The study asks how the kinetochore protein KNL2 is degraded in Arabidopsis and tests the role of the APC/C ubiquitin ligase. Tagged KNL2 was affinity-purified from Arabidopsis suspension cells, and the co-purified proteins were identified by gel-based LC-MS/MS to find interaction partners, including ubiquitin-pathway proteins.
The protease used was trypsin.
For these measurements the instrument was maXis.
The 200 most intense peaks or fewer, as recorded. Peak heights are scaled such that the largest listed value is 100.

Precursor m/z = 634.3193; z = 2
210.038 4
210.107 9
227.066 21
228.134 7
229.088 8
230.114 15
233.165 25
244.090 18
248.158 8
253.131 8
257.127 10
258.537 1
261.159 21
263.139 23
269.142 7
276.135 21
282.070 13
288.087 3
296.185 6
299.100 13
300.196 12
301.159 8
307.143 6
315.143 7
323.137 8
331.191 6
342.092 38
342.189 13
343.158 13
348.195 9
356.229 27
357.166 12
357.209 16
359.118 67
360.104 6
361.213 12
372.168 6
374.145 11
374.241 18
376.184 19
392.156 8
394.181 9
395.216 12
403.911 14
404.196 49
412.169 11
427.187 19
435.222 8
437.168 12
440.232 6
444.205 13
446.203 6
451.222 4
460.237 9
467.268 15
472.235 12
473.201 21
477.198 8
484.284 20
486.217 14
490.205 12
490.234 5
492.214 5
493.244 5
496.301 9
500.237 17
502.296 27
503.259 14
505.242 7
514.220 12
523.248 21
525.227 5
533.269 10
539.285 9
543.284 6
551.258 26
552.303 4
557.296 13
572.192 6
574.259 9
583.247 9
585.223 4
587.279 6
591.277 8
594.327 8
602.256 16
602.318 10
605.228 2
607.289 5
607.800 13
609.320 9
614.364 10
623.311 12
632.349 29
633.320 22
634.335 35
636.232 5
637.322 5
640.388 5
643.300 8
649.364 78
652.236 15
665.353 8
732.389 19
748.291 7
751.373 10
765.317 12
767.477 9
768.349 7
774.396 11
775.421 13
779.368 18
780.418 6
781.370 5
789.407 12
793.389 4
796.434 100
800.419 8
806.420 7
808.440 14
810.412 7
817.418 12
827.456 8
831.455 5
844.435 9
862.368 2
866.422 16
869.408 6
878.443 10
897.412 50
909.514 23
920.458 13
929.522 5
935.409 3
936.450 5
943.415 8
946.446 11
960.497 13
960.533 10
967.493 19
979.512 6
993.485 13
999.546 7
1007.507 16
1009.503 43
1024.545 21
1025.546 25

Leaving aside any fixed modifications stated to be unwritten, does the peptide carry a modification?
None to report.

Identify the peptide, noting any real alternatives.
DQDLFFQQVK [very high]

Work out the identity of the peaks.
y3 (374.241), y4 (502.296), y5 (649.364), y6 (796.434), y7 (909.514), y8 (1024.545), b2 (244.090), b3 (359.118), y3-18 (356.229), y3-17 (357.209), y4-18 (484.284), y8-17 (1007.507), b2-17 (227.066), b3-17 (342.092), int DLF (376.184), int FQQV (503.259), int FFQQ (551.258), y8 isotope (1025.546)

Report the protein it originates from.
Vacuolar protein-sorting-associated protein 11 homolog (VPS11, Q9SJ40), residues 897 to 906; it is shared, with other genes numbering 2.

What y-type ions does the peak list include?
y3, y4, y5, y6, y7 and y8.

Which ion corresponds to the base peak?
You are looking at y6 at m/z 796.434, which corresponds to the last 6 residues (FFQQVK), charge 1+.